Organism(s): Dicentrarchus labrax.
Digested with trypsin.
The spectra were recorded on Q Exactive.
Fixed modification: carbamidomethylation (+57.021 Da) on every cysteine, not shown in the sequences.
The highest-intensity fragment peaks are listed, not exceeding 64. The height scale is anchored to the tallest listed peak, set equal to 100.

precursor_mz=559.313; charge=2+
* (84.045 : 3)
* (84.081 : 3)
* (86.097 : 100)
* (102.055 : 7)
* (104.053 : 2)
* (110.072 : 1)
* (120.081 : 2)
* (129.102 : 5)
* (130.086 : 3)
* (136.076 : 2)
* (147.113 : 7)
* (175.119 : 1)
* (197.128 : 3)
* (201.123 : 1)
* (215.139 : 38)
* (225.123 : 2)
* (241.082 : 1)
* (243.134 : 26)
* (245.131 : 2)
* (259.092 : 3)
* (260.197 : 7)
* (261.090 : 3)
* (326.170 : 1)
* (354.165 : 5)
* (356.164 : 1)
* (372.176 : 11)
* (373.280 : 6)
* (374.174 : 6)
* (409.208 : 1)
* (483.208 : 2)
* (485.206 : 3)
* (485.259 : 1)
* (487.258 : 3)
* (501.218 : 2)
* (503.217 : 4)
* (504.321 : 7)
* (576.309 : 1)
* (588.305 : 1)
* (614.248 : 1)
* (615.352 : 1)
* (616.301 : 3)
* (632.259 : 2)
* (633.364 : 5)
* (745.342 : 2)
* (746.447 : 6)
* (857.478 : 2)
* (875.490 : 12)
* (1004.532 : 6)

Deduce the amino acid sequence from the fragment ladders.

The precursor ion (m/z 559.313, charge 2+) has a neutral mass of 1116.611 Da.

With water plus a proton (19.018) as the starting point, the y ladder from the C-terminus reads:
y1 147.113: +128.095 = K
y2 260.197: +113.084 = L/I
y3 373.280: +113.083 = L/I
y4 504.321: +131.041 = M
y5 633.364: +129.043 = E
y6 746.447: +113.083 = L/I
y7 875.490: +129.043 = E
y8 1004.532: +129.042 = E
Beyond the last y ion, up to the whole peptide (MH+): 113.09 = L/I

b fragments, read from the N-terminus, starting with one proton (1.007):
b2 243.134: +242.127 = a gap consistent with E + L/I, or K + N
b3 372.176: +129.042 = E
b4 485.259: +113.083 = L/I
b6 745.342: +260.083 = a gap consistent with E + M
Taking water and the last b ion from MH+ leaves 354.27 = an unresolved gap

IEELEMLLK matches; calculated mass 1116.610 Da. These steps cannot tell L from I.

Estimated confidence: very high
Fragment ions: 147.113 y1, 260.197 y2, 373.280 y3, 504.321 y4, 633.364 y5, 746.447 y6, 875.490 y7, 1004.532 y8, 243.134 b2, 372.176 b3, 485.259 b4, 745.342 b6, 129.102 y1-H2O, 130.086 y1-NH3, 615.352 y5-H2O, 857.478 y7-H2O, 225.123 b2-H2O, 354.165 b3-H2O, 215.139 a2, 241.082 int. EE-H2O, 245.131 int. ML, 259.092 int. EE, 261.090 int. EM, 356.164 int. LEM-H2O, 374.174 int. LEM, 487.258 int. LEML, 501.218 int. EELE, 503.217 int. ELEM, 84.045 imm E-H2O, 84.081 imm K-NH3, 86.097 imm L/I, 102.055 imm E, 104.053 imm M